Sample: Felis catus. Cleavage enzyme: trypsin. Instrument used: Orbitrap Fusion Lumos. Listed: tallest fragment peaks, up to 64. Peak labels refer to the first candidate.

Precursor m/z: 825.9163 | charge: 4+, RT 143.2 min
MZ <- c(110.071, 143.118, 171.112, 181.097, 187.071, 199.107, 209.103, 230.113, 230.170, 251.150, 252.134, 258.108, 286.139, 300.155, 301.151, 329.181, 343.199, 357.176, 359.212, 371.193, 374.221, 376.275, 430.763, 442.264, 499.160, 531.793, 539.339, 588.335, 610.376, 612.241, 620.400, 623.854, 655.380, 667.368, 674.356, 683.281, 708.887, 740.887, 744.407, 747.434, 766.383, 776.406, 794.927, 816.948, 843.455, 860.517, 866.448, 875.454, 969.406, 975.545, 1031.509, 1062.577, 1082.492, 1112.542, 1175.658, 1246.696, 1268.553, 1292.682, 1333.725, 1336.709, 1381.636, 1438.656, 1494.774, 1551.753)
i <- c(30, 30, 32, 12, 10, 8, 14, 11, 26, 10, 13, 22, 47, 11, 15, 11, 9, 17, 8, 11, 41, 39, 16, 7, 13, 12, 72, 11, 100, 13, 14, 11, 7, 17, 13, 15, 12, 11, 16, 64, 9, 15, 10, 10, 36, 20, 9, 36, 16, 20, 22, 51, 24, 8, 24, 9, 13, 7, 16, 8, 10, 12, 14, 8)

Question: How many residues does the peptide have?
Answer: It has 29 residues.

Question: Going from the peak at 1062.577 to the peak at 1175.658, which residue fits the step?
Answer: For a gap of 113.081, the match is leucine or isoleucine (L/I), with residue mass 113.084.

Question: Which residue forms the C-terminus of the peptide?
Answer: Residue: lysine (K).

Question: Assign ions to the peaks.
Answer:
110.07: Imm-H
143.12: a2
171.11: b2
181.10: int. PT-H2O
187.07: int. AD
199.11: int. PT
209.10: int. AH
230.11: int. TQ
230.17: tag ion
251.15: int. LH
258.11: int. ADA
286.14: b3
300.16: int. DAL
301.15: int. TQA
329.18: a4
343.20: int. LTQ
357.18: b4
371.19: int. ADAL
374.22: y4^2
376.28: y1
430.76: y5^2
499.16: int. HMDD
531.79: y7^2
539.34: y2
588.34: y8^2
610.38: y3
623.85: y9^2
667.37: y10^2
708.89: y11-CH4SO^2
740.89: y11^2
744.41: y12-CH4SO^2
747.43: y4
776.41: y12^2
843.46: y14-CH4SO^2
860.52: y5
866.45: y14-H2O^2
875.45: y14^2
975.55: y6
1062.58: y7
1112.54: y18^2
1175.66: y8
1246.70: y9
1333.73: y10
1438.66: b14
1551.75: b15

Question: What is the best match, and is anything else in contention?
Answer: {"VADALTQAVAHMDDLPTAM[Oxidation]SALSDLHAYK[TMT6plex]": "99%"}

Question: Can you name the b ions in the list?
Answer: b2, b3, b4, b14 and b15.